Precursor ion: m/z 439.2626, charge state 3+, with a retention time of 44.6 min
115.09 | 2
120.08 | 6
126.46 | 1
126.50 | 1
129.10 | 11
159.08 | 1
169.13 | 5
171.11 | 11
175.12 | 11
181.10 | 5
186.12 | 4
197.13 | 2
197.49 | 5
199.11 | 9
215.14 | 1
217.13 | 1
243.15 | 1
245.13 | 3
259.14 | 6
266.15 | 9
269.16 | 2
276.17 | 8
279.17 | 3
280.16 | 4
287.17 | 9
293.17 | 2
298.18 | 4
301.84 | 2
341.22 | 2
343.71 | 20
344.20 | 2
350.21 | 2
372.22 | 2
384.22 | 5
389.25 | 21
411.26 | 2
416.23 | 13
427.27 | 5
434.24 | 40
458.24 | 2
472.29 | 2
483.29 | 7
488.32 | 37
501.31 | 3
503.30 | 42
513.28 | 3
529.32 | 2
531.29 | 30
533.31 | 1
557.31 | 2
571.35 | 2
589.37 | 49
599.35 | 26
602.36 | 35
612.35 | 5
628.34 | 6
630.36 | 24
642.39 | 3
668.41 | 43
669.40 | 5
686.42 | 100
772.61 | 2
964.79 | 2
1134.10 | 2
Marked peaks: 175.12 y1 +R; 276.17 y2 +T; 389.25 y3 +L; 488.32 y4 +V; 589.37 y5 +T; 686.42 y6 +P; 343.71 y6^2; 159.08 b2 +TG; 287.17 b3 +K; 434.24 b4 +F; 531.29 b5 +P; 266.15 b5^2; 630.36 b6 +V; 259.14 y2-NH3; 372.22 y3-NH3; 186.12 y3-H2O^2; 571.35 y5-H2O; 668.41 y6-H2O; 599.35 y11-NH3^2; 269.16 b3-H2O; 416.23 b4-H2O; 513.28 b5-H2O; 612.35 b6-H2O; 503.30 a5; 602.36 a6; 169.13 internal PV-CO; 171.11 internal PT-CO; 181.10 internal PT-H2O; 197.13 internal PV; 199.11 internal PT; 215.14 internal LT; 217.13 internal FP-CO; 245.13 internal FP; 280.16 internal VPT-H2O; 298.18 internal VPT; 411.26 internal PTVL; 472.29 internal KFPV; 120.08 Imm-F
Peptide call: TGKFPVPTVLTR
Certainty: 0.99
Modified residues: none
Theoretical neutral mass: 1314.7660 Da
Intensity explained: 88%
Bond coverage: 10 of 11
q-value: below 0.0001
Source protein: 3-phytase (SMACR_08881, A0A8S9A3P7)
Position in protein: 197-208
Organism: Sordaria macrospora
Order taken from the database: T1-G2

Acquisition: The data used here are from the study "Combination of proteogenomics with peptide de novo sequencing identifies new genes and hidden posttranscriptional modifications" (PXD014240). The sample originates from Sordaria macrospora. Protease for the digest: trypsin.